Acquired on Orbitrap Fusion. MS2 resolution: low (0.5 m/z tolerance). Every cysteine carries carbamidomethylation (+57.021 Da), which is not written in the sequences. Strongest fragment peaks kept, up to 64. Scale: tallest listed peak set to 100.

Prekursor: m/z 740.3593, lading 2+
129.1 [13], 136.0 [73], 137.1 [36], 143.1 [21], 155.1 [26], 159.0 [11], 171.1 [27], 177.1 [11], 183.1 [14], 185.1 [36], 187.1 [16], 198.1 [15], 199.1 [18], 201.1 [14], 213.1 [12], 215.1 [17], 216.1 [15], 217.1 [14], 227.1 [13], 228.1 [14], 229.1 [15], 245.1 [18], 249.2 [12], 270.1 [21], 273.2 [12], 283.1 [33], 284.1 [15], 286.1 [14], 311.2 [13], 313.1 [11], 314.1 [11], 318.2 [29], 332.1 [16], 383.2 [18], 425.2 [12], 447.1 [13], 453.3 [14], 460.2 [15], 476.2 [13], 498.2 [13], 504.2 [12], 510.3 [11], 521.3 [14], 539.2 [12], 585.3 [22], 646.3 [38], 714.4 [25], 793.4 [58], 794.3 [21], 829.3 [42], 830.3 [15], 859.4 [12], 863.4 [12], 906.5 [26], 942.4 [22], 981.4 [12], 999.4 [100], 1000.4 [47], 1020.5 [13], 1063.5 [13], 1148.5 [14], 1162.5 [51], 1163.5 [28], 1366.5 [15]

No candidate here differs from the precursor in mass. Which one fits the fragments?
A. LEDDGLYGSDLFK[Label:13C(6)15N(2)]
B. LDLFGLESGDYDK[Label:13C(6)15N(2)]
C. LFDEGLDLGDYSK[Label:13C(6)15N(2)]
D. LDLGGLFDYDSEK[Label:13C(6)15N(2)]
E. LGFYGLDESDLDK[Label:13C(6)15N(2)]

It is E, LGFYGLDESDLDK[Label:13C(6)15N(2)].

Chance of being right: 0.99
Labelled peaks:
imm Y	136.0
a2	143.1
y1	155.1
b2	171.1
y2	270.1
b3	318.2
y3	383.2
a4	453.3
y4	498.2
a5	510.3
y5	585.3
y11-H2O^2	646.3
y6	714.4
y7	829.3
y7 13C	830.3
y8	942.4
y9-H2O	981.4
y9	999.4
y9 13C	1000.4
y10	1162.5
y10 13C	1163.5
y12	1366.5